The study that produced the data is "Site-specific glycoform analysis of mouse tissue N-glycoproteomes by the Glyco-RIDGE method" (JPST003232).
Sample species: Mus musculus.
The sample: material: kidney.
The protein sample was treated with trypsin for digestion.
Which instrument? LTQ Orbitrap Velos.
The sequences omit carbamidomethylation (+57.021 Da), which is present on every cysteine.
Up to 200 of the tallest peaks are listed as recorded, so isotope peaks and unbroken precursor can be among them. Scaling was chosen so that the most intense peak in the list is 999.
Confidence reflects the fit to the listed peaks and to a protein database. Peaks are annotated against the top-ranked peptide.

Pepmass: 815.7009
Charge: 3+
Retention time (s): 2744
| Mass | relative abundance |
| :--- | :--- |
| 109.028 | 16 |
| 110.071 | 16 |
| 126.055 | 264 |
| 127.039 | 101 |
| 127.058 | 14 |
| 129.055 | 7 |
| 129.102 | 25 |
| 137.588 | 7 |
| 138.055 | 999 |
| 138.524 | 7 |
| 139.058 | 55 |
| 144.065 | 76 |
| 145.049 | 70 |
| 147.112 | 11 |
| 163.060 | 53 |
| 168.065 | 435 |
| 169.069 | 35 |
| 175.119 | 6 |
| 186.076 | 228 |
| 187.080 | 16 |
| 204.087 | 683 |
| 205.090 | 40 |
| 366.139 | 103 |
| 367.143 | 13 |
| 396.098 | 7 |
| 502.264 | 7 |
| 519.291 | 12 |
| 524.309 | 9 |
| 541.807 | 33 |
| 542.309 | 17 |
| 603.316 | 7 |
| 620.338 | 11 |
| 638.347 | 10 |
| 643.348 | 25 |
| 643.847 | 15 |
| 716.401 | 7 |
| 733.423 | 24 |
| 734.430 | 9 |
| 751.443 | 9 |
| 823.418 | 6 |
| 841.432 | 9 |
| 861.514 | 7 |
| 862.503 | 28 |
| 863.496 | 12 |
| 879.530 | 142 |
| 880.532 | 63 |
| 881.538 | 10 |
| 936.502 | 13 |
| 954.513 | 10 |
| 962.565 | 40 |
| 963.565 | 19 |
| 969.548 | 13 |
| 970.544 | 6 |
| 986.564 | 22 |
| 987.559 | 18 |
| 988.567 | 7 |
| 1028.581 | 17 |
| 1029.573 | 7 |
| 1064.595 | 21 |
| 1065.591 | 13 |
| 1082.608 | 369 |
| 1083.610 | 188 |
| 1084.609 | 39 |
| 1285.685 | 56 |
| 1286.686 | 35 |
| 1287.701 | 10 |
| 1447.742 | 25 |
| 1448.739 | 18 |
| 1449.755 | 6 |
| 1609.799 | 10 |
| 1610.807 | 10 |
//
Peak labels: 147.112 -> y1 +K, 638.347 -> y5, 519.291 -> b4, 620.338 -> b5 +T, 733.423 -> b6 +L, 129.102 -> y1-18, 138.055 -> ox HexNAc fragment, 144.065 -> ox HexNAc fragment, 168.065 -> ox HexNAc-2H2O, 186.076 -> ox HexNAc-H2O, 204.087 -> ox HexNAc, 366.139 -> ox HexHexNAc, 541.807 -> Y1(2+), 643.348 -> Y2(2+), 879.530 -> Y0, 1082.608 -> Y1, 1285.685 -> Y2, 1447.742 -> Y3, 1609.799 -> Y4, 139.058 -> ox HexNAc fragment iso1, 169.069 -> ox HexNAc-2H2O iso1, 187.080 -> ox HexNAc-H2O iso1, 205.090 -> ox HexNAc iso1, 367.143 -> ox HexHexNAc iso1, 542.309 -> Y1(2+) iso1, 643.847 -> Y2(2+) iso1, 734.430 -> b6 iso1, 880.532 -> Y0 iso1, 881.538 -> Y0 iso2, 1083.610 -> Y1 iso1, 1084.609 -> Y1 iso2, 1286.686 -> Y2 iso1, 1448.739 -> Y3 iso1, 1610.807 -> Y4 iso1
Possible identities:
* KLNYTLK, glycosylated (about 1566 Da of glycan, composition uncertain): highly likely, 90%
Precursor neutral mass: 2444.081 Da